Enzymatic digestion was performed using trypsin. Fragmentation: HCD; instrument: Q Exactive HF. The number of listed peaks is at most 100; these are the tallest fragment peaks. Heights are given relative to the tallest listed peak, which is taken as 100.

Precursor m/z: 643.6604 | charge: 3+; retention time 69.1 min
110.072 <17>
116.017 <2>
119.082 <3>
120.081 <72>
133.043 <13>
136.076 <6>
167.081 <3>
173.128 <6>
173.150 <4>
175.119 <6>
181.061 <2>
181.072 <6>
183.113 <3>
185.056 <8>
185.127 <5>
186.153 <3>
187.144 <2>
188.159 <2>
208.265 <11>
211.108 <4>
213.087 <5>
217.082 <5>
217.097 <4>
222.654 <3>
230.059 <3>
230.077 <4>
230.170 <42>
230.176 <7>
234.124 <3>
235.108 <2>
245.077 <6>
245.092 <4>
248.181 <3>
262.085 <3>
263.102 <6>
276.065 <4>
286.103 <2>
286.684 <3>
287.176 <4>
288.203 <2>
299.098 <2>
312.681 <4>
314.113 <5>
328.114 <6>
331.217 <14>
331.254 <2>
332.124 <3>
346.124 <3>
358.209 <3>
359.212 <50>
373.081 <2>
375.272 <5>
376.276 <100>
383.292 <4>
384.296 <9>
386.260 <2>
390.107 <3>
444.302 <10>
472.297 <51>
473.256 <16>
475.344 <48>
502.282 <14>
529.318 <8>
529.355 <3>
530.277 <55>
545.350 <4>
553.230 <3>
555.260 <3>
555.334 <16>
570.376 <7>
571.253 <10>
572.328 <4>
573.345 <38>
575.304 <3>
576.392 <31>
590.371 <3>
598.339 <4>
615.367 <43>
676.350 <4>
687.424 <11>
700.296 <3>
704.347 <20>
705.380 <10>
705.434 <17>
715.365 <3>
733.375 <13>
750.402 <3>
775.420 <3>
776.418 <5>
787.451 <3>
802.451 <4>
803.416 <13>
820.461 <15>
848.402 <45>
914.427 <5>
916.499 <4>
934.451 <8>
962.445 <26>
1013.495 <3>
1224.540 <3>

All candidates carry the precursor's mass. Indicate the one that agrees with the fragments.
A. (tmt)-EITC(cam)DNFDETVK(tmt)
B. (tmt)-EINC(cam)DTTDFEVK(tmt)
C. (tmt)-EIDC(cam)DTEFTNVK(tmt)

Answer A: (tmt)-EITC(cam)DNFDETVK(tmt). The counts of b and y ions that match are 12 for A, 5 for B and 4 for C.

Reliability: 99%
Fragment annotation: [(376.276, "y1"), (120.081, "immonium F"), (472.297, "b2"), (359.212, "b1"), (475.344, "y2"), (848.402, "b5"), (230.170, "tag ion"), (573.345, "b3"), (576.392, "y3"), (962.445, "b6"), (705.434, "y4"), (555.334, "b3-H2O"), (820.461, "y5"), (331.217, "a1"), (133.043, "immonium C(cam)"), (733.375, "b4"), (687.424, "y4-H2O"), (444.302, "a2"), (705.380, "a4"), (934.451, "a6"), (245.077, "internal DE"), (328.114, "internal DET-H2O"), (263.102, "internal FD"), (217.082, "internal DE-CO"), (276.065, "internal C(cam)D"), (802.451, "y5-H2O"), (230.077, "internal DN"), (545.350, "a3"), (715.365, "b4-H2O"), (390.107, "internal C(cam)DN"), (262.085, "internal TC(cam)"), (346.124, "internal DET"), (1224.540, "b8"), (235.108, "internal FD-CO")]